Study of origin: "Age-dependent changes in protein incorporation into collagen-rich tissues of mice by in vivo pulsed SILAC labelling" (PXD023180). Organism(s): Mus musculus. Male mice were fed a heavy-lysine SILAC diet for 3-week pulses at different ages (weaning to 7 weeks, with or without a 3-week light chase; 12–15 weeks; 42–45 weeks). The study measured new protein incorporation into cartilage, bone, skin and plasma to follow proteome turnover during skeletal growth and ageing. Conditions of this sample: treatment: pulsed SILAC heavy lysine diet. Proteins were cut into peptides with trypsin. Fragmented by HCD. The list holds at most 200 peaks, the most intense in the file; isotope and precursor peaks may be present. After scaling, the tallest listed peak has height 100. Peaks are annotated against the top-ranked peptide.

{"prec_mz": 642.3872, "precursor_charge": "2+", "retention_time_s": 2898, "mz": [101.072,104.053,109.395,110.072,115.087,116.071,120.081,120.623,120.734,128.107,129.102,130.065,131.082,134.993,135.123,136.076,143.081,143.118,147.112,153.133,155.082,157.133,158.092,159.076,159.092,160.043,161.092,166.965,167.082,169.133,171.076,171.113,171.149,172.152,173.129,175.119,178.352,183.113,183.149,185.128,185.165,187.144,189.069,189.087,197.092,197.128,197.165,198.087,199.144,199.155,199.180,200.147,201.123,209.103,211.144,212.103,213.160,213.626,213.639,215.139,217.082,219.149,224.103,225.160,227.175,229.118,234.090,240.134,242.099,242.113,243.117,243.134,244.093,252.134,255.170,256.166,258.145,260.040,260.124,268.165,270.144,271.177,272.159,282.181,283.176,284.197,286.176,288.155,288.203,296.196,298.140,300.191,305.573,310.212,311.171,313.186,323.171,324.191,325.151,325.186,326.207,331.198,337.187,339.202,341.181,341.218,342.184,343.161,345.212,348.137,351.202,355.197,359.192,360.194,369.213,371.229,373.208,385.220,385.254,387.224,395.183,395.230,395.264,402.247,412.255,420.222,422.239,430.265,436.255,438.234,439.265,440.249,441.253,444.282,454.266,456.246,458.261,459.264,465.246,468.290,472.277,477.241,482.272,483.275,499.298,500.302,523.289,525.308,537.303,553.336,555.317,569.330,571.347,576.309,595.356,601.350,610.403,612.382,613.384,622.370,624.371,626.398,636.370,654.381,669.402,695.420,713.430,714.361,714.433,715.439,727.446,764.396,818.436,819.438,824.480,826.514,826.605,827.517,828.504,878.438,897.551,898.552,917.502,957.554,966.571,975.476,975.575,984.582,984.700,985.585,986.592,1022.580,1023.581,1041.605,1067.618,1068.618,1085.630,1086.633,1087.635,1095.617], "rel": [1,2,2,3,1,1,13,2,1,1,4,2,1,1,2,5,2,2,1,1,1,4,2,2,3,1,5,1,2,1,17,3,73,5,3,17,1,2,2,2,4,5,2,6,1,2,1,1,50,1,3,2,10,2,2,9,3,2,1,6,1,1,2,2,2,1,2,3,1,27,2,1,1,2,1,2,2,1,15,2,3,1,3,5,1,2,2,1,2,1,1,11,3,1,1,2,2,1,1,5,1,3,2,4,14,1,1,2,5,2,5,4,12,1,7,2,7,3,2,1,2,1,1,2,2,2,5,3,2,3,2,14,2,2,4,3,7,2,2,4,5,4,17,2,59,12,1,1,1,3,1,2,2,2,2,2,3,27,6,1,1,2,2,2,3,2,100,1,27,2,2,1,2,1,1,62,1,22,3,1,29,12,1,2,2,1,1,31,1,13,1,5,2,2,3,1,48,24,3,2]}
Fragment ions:
y1+ 175.119
y2+ 288.203
y3+ 402.247
y4+ 499.298
y5+ 612.382
y6+ 713.430
y7+ 826.514
y8+ 897.551
y9+ 984.582
y10+ 1085.630
b2+ 199.144
b3+ 300.191
b4+ 387.224
b5+ 458.261
b6+ 571.347
y1-NH3+ 158.092
y2-NH3+ 271.177
y3-NH3+ 385.220
y4-NH3+ 482.272
y5-NH3+ 595.356
y6-H2O+ 695.420
y9-H2O+ 966.571
y10-H2O+ 1067.618
b3-H2O+ 282.181
b4-H2O+ 369.213
b5-H2O+ 440.249
b6-H2O+ 553.336
b7-H2O+ 654.381
a2+ 171.149
a5+ 430.265
internal SA-CO 131.082
internal AI-CO 157.133
internal SA 159.076
internal TS-CO 161.092
internal TS-H2O 171.076
internal VT-CO 173.129
internal VT-H2O 183.113
internal LP-CO 183.149
internal AI 185.128
internal IT-CO 187.144
internal TS 189.087
internal IT-H2O 197.128
internal VT 201.123
internal LP 211.144
internal PN 212.103
internal IT 215.139
internal TSA-H2O 242.113
internal TSA 260.124
internal AIT-H2O 268.165
internal VTS-H2O 270.144
internal SAI 272.159
internal AIT 286.176
internal VTS 288.155
internal LPN 325.186
internal VTSA 359.192
internal TSAI 373.208
a2+ iso1 172.152
b2+ iso1 200.147
internal TSA-H2O iso1 243.117
internal VTSA iso1 360.194
b5-H2O+ iso1 441.253
b5+ iso1 459.264
y4-NH3+ iso1 483.275
y4+ iso1 500.302
y5+ iso1 613.384
y6+ iso1 714.433
y6+ iso2 715.439
y7+ iso1 827.517
y8+ iso1 898.552
y9+ iso1 985.585
y9+ iso2 986.592
y10-H2O+ iso1 1068.618
y10+ iso1 1086.633
y10+ iso2 1087.635
Interpretation: VVTSAITLPNIR
ID confidence: 99%
Formula: C57H102N16O17 | Calculated monoisotopic mass: 1282.7609 Da | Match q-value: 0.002 | Organism: Mus musculus | Observed mass: 1282.760 Da | Order taken from the database: none